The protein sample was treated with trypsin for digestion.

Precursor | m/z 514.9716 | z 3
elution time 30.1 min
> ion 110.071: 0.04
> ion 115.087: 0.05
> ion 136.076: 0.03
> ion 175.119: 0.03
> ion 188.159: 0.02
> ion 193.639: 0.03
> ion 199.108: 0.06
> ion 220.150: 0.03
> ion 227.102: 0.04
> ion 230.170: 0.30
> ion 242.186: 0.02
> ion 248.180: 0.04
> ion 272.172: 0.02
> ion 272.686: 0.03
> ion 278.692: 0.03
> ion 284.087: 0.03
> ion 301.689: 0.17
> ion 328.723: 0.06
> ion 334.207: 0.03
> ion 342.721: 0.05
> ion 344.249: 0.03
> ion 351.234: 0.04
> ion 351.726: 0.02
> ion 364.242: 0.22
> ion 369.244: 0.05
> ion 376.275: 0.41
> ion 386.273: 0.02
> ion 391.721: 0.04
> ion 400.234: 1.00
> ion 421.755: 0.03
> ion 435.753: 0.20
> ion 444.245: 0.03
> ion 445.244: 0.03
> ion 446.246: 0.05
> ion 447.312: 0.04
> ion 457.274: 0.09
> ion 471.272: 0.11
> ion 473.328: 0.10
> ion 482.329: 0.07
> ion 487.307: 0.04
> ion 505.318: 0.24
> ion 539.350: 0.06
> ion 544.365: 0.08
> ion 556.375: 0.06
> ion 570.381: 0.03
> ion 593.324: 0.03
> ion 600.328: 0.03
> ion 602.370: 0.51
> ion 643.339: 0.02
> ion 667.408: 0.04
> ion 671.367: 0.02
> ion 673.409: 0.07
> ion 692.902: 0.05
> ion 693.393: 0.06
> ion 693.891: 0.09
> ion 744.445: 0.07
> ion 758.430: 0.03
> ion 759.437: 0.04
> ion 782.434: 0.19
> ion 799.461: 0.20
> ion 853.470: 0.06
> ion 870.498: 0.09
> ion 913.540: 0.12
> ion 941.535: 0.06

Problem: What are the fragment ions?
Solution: 400.23 -> b5++, 602.37 -> y3, 376.28 -> y1, 230.17 -> whole tag, 505.32 -> y2, 435.75 -> b6++, 799.46 -> b5, 782.43 -> b5-NH3, 301.69 -> y3++, 913.54 -> a7, 471.27 -> b7++, 870.50 -> b6, 744.45 -> y5, 673.41 -> y4, 482.33 -> b2-NH3, 941.54 -> b7, 853.47 -> b6-NH3, 539.35 -> b3-NH3, 556.38 -> b3, 199.11 -> int PE-CO, 342.72 -> b4++, 391.72 -> b5-NH3++, 227.10 -> int PE, 487.31 -> y2-H2O, 667.41 -> b4-NH3, 334.21 -> b4-NH3++, 193.64 -> b1++, 278.69 -> b3++, 386.27 -> b1

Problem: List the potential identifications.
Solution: [+229.1629]-RLGQDAAPEK[+229.1629] (confidence 99%)